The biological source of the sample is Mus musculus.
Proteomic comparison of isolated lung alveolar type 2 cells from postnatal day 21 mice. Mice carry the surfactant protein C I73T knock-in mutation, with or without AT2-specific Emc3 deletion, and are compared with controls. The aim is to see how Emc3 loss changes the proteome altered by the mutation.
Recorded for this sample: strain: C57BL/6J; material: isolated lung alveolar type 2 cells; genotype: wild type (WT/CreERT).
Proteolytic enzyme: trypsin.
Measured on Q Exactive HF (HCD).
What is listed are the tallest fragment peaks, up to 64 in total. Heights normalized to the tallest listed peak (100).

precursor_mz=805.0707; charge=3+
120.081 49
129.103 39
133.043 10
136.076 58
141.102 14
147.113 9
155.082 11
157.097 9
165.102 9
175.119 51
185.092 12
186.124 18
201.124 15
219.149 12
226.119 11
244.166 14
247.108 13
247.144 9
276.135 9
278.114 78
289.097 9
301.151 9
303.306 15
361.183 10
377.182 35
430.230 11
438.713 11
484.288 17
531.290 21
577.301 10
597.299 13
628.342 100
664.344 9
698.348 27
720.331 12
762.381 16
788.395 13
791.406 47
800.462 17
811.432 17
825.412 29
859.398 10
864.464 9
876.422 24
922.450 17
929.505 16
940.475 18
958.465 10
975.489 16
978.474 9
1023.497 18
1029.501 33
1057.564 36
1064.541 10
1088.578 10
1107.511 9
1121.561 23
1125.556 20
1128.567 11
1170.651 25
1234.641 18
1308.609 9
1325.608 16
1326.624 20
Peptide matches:
- K(cam)DLYANNVLSGGTTMYPGIADR	low
- (cam)-KDLYANNVLSGGTTMYPGIADR	very low
- KD(cam)LYANNVLSGGTTMYPGIADR	very low
Measured neutral mass: 2412.190 Da
Assigned peaks, assuming the first: y6 = 628.342; imm. Y = 136.076; y1 = 175.119; y7 = 791.406; b7 = 876.422; y5 = 531.290; y9 = 1023.497; y8 = 922.450; b8 = 975.489; b6 = 762.381; y13 = 1325.608; b7++ = 438.713; y3 = 361.183; b4 = 577.301; b9 = 1088.578; b8-NH3 = 958.465; b7-NH3 = 859.398; b2 = 301.151; y10-NH3 = 1107.511